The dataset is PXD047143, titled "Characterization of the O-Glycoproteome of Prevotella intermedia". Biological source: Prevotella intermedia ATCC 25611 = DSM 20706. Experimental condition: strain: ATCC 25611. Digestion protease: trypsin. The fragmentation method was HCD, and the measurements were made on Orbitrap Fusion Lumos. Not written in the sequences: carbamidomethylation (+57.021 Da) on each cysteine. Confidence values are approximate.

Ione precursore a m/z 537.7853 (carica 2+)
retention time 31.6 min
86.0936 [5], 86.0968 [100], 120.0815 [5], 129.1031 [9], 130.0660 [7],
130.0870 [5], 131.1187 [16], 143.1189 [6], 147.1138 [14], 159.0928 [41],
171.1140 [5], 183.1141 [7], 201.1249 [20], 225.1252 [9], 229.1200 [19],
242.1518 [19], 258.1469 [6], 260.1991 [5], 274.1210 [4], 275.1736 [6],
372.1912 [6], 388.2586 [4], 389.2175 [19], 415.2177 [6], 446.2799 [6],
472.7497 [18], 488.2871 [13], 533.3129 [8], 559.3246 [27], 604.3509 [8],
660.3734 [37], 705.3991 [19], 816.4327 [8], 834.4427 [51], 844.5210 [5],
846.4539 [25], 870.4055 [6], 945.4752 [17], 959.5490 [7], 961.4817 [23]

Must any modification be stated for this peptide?
None to report.

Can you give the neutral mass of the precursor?
1073.556 Da, which is the difference m/z − 1.00728 multiplied by 2.

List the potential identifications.
IDWTAVNQK [probable, 90%]

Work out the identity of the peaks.
147.1138 (y1); 275.1736 (y2); 389.2175 (y3); 488.2871 (y4); 559.3246 (y5); 660.3734 (y6); 846.4539 (y7); 961.4817 (y8); 229.1200 (b2); 129.1031 (y1-H2O); 130.0870 (y1-NH3); 258.1469 (y2-NH3); 372.1912 (y3-NH3); 415.2177 (y7-NH3^2); 201.1249 (a2); 143.1189 (internal-AV-CO); 171.1140 (internal-AV); 86.0968 (imm(L/I)); 159.0928 (imm(W))
Likely interfering peptide: IQETASWLK/2 at m/z 538.29, with 242.1518 (b2); 260.1991 (y2); 446.2799 (y3); 533.3129 (y4); 604.3509 (y5); 705.3991 (y6); 834.4427 (y7)